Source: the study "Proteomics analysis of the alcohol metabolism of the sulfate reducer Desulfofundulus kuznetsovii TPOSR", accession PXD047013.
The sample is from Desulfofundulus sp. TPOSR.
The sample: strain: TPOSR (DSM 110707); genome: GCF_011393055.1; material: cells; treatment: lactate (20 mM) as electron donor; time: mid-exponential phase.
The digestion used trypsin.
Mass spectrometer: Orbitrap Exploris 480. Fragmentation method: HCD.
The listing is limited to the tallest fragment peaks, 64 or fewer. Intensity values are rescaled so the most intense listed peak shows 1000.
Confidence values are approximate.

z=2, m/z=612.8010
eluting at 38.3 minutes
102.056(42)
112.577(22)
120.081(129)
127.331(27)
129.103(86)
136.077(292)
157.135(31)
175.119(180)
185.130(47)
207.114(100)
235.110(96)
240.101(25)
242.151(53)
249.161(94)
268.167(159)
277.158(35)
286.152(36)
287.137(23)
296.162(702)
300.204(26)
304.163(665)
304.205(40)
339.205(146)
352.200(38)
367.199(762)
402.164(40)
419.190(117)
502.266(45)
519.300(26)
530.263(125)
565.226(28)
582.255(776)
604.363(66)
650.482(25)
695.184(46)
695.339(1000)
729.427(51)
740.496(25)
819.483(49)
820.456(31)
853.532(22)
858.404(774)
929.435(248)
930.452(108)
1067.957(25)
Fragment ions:
| m/z | ion |
|---|---|
| 175.119 | y1+ |
| 304.163 | y2+ |
| 419.190 | y3+ |
| 582.255 | y4+ |
| 695.339 | y5+ |
| 858.404 | y6+ |
| 929.435 | y7+ |
| 296.162 | b3+ |
| 367.199 | b4+ |
| 530.263 | b5+ |
| 286.152 | y2-H2O+ |
| 287.137 | y2-NH3+ |
| 402.164 | y3-NH3+ |
| 565.226 | y4-NH3+ |
| 268.167 | a3+ |
| 339.205 | a4+ |
| 502.266 | a5+ |
| 157.135 | internal-AL-CO |
| 185.130 | internal-AL |
| 207.114 | internal-AY-CO |
| 235.110 | internal-AY |
| 249.161 | internal-YI-CO |
| 277.158 | internal-YI |
| 102.056 | imm. E |
| 136.077 | imm. Y |
Call: [-17.0265]-QALAYIYDER (0.99)
PTMs: cyclisation to pyroglutamate on the N-terminus | Chemical formula: C56H81N13O18 | Theoretical neutral mass: 1223.5823 Da | Precursor mass error: +4.2 ppm | Share of listed intensity explained: 88% | Bond coverage: 7 of 9 | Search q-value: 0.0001 | Protein match: Large ribosomal subunit protein bL17 (rplQ, A0A1M6GAK4) | Protein positions: 61-70 | Measured neutral mass: 1223.587 Da